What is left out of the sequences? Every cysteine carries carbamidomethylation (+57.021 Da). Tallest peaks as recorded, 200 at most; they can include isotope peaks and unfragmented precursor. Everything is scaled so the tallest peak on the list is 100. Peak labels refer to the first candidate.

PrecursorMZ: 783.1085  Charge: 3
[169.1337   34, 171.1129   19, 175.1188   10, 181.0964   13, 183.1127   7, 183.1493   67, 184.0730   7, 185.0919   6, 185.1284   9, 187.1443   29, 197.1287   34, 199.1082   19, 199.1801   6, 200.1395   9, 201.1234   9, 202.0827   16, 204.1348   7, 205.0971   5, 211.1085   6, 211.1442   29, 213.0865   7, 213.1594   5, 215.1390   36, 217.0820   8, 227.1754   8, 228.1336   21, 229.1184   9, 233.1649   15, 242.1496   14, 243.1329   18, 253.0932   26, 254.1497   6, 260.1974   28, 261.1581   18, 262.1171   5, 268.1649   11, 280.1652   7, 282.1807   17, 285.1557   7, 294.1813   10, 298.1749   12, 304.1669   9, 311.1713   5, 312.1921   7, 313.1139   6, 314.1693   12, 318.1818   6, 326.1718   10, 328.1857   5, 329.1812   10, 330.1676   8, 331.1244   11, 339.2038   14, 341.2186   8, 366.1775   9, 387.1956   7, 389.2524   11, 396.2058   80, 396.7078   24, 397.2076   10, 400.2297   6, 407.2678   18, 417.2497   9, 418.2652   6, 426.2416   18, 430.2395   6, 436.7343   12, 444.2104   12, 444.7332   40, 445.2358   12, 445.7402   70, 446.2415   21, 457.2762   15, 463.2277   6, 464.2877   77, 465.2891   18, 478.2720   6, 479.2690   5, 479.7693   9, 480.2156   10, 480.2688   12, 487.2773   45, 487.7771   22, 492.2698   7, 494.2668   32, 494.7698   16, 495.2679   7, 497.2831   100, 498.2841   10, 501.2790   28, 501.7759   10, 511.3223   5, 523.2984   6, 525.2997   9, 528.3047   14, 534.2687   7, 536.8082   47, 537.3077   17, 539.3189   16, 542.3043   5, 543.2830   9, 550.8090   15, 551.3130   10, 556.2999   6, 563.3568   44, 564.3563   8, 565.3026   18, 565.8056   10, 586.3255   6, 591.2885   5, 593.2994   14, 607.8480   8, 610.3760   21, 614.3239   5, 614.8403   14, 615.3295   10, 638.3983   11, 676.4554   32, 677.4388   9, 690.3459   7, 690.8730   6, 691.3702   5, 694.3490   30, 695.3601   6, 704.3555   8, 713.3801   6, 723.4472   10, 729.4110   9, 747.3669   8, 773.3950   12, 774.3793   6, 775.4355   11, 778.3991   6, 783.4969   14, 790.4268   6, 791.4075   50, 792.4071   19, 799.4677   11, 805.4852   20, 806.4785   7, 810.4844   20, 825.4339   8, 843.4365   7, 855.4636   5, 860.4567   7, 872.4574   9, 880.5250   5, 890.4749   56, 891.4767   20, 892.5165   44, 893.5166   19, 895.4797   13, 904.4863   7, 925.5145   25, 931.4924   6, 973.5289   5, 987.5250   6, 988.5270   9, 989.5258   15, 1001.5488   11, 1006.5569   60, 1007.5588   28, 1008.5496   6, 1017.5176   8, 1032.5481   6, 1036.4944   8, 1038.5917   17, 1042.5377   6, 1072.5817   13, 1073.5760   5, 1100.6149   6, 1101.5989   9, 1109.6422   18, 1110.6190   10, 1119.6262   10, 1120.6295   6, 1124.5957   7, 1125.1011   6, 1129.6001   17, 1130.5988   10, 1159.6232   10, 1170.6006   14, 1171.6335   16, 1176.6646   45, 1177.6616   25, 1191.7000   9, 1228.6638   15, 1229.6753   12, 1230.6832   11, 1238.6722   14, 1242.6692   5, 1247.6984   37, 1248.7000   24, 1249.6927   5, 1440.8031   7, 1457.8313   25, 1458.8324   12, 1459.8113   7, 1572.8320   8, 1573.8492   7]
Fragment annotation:
m/z 260.1974: y2 +IK
m/z 407.2678: y3 +F
m/z 204.1348: y3^2
m/z 464.2877: y4 +G
m/z 563.3568: y5 +V
m/z 282.1807: y5^2
m/z 805.4852: y7 +EL
m/z 892.5165: y8 +S
m/z 1006.5569: y9 +N
m/z 1119.6262: y10 +L
m/z 1176.6646: y11 +G
m/z 1247.6984: y12 +A
m/z 1457.8313: y14 +PL
m/z 729.4110: y14^2
m/z 855.4636: y16^2 +HD
m/z 197.1287: b2 +VP
m/z 298.1749: b3 +T
m/z 525.2997: b5 +LN
m/z 638.3983: b6 +I
m/z 775.4355: b7 +H
m/z 890.4749: b8 +D
m/z 445.7402: b8^2
m/z 987.5250: b9 +P
m/z 494.2668: b9^2
m/z 1100.6149: b10 +L
m/z 550.8090: b10^2
m/z 1171.6335: b11 +A
m/z 586.3255: b11^2
m/z 1228.6638: b12 +G
m/z 614.8403: b12^2
m/z 389.2524: y3-H2O
m/z 989.5258: y9-NH3
m/z 1159.6232: y11-NH3
m/z 1440.8031: y14-NH3
m/z 280.1652: b3-H2O
m/z 872.4574: b8-H2O
m/z 436.7343: b8-H2O^2
m/z 542.3043: b10-NH3^2
m/z 169.1337: a2
m/z 242.1496: int LAG
m/z 285.1557: int GLN
m/z 294.1813: int PTL-H2O
m/z 304.1669: int VGF
m/z 311.1713: int TLN-H2O
m/z 312.1921: int PTL
m/z 313.1139: int NSE-H2O
m/z 318.1818: int GFI
m/z 326.1718: int DPL
m/z 329.1812: int TLN
m/z 330.1676: int SEL
m/z 331.1244: int NSE
m/z 339.2038: int PLAG
m/z 341.2186: int LNI
m/z 366.1775: int IHD
m/z 397.2076: int DPLA
m/z 417.2497: int LVGF
m/z 444.2104: int LNSE
m/z 463.2277: int IHDP
m/z 539.3189: int PTLNI
m/z 446.2415: b8^2 iso1
m/z 465.2891: y4 iso1
m/z 494.7698: b9^2 iso1
m/z 495.2679: b9^2 iso2
m/z 551.3130: b10^2 iso1
m/z 564.3563: y5 iso1
m/z 891.4767: b8 iso1
m/z 893.5166: y8 iso1
m/z 1007.5588: y9 iso1
m/z 1120.6295: y10 iso1
m/z 1177.6616: y11 iso1
m/z 1229.6753: b12 iso1
m/z 1230.6832: b12 iso2
m/z 1248.7000: y12 iso1
m/z 1249.6927: y12 iso2
m/z 1458.8324: y14 iso1
Top hit: VPTLNIHDPLAGLNSELVGFIK
Match confidence: near certain, 99%
Runners-up: n/a
Chemical formula: C108H175N27O31; Theoretical neutral mass: 2346.2947 Da; Error: +3.8 ppm; Cleavages seen: 17 of 21; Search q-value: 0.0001; Neutral mass: 2346.304 Da; Residues whose order the peaks leave open: V1-P2, L4-N5, E16-L17, I21-K22

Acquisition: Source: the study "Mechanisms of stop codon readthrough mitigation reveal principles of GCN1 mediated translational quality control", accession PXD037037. Species in the dataset: Caenorhabditis elegans and Homo sapiens. Protease for the digest: trypsin. Mass spectrometer: Q Exactive HF. Fragmentation method: HCD.